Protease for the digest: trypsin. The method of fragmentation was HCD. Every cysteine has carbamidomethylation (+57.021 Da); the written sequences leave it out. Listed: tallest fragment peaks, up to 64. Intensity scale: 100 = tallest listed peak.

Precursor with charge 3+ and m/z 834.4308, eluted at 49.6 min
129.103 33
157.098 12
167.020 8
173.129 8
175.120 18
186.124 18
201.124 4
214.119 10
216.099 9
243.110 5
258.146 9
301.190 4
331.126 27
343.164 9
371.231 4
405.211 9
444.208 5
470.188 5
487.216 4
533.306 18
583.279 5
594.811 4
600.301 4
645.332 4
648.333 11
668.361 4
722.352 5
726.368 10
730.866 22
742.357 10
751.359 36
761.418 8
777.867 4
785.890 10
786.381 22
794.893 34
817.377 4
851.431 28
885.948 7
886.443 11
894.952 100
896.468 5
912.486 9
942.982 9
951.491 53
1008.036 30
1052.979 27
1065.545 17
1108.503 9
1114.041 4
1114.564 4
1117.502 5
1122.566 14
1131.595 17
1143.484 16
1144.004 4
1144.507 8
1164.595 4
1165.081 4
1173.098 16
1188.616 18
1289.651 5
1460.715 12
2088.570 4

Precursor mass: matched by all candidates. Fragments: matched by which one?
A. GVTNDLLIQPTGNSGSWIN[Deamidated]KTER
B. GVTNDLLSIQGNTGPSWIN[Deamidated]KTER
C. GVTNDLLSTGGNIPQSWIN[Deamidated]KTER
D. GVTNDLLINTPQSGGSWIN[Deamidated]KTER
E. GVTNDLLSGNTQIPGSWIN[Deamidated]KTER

B, i.e. GVTNDLLSIQGNTGPSWIN[Deamidated]KTER. Matched b and y ions: 15 for A, 24 for B, 16 for C, 17 for D and 18 for E.

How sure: confident
Marked peaks:
mz,ion
894.952,y16^2
951.491,y17^2
794.893,y14^2
129.103,a2
1008.036,y18^2
851.431,y15^2
331.126,internal TND
730.866,y13^2
786.381,y14-NH3^2
175.120,y1
1188.616,y10
533.306,y4
1131.595,y9
1065.545,y19^2
1173.098,y21^2
1122.566,y20^2
157.098,b2
1460.715,y13
886.443,y16-NH3^2
648.333,y5
785.890,y14-H2O^2
216.099,internal TN
942.982,y17-NH3^2
343.164,internal NDL
258.146,b3
405.211,y3
173.129,internal VT-CO
761.418,y6
885.948,y16-H2O^2
444.208,internal TNDL
583.279,b6-NH3
1289.651,y11
722.352,y13-NH3^2
896.468,b9-NH3
470.188,b5-NH3
594.811,y10^2
201.124,internal VT
645.332,y11^2
487.216,b5
600.301,b6
1114.564,y9-NH3